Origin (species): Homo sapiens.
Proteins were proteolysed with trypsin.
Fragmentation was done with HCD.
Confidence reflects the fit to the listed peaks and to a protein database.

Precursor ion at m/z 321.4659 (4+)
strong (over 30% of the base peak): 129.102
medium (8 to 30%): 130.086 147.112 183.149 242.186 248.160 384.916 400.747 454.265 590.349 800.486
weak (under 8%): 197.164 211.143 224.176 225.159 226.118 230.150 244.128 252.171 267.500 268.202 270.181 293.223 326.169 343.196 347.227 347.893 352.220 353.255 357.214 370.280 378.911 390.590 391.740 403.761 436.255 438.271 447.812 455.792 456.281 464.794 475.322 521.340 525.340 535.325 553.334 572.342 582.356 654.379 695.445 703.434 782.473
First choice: IKLKPLDKVTK [high]
Mods: none
Chemical formula: C60H111N15O15
Calculated monoisotopic mass: 1281.8384 Da
Bonds covered: 10 of 10
Source protein: bMERB domain-containing protein 1 (BMERB1, Q96MC5)
Residues: 154-164
Fragment assignments:
129.102: y1-H2O
400.747: y7(2+)
248.160: y2
242.186: b2
800.486: y7
590.349: y5
147.112: y1
454.265: KPLD internal
130.086: y1-NH3
183.149: PL-CO internal
347.227: y3
326.169: PLD internal
703.434: y6
475.322: y4
244.128: DK internal
553.334: PLDKV internal
230.150: y2-H2O
370.280: KLK internal
456.281: y8-NH3(2+)
211.143: PL internal
391.740: y7-H2O(2+)
390.590: y10(3+)
464.794: y8(2+)
343.196: DKV internal
225.159: b2-NH3
267.500: y7(3+)
654.379: PLDKVT internal
347.893: y9(3+)
224.176: b2-H2O
270.181: b7(3+)
352.220: y6(2+)
357.214: LDK internal
782.473: y7-H2O
572.342: y5-H2O
455.792: y8-H2O(2+)
521.340: y9(2+)